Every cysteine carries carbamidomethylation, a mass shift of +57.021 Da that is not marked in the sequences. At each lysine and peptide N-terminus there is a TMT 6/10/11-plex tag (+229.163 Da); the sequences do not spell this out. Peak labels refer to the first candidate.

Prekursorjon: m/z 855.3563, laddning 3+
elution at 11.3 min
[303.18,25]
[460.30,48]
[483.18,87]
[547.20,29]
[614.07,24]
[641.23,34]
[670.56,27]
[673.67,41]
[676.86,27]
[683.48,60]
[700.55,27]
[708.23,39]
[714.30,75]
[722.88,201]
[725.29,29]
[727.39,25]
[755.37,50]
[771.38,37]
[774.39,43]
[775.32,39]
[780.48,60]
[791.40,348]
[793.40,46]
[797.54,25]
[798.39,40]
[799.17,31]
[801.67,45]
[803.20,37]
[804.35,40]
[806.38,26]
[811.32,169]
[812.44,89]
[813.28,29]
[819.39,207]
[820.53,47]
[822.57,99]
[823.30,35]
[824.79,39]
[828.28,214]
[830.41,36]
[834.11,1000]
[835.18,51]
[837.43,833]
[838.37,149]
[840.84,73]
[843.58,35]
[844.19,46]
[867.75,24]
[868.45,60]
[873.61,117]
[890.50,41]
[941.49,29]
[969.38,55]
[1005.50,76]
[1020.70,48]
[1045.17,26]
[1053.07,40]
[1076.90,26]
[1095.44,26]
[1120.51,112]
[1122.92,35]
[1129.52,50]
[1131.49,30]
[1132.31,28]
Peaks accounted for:
303.18,y2
460.30,b2
683.48,y5
722.88,y12^2
780.48,y13^2
791.40,a5
793.40,y6-H2O
798.39,b12^2
811.32,y6
812.44,y6+i
819.39,b5
820.53,b5+i
837.43,y14^2
868.45,y7
873.61,y15^2
890.50,b6
1005.50,b7
1053.07,y18^2
1120.51,b8
1129.52,y9
1131.49,b18^2
Top candidate: TEPM[Oxidation]DADDSNNCTGQNEHQR
Confidence: 99%
Modified residues: oxidation on M4
Calculated mass: 2563.0502 Da
Precursor mass error: -1.2 ppm
Source protein: Mediator of RNA polymerase II transcription subunit 7 (MED7, O43513)
Location: 186-205
Measured neutral mass: 2563.047 Da
Order not shown by the fragments: T1-E2, P3-D5, S9-N11, N16-H18, Q19-R20

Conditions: The sample analysed here came from Homo sapiens. Sample conditions: fraction: 2. For digestion, trypsin was used. Data were collected with CID fragmentation on Orbitrap Fusion Lumos. The fragment scans are low resolution (about ±0.5 m/z).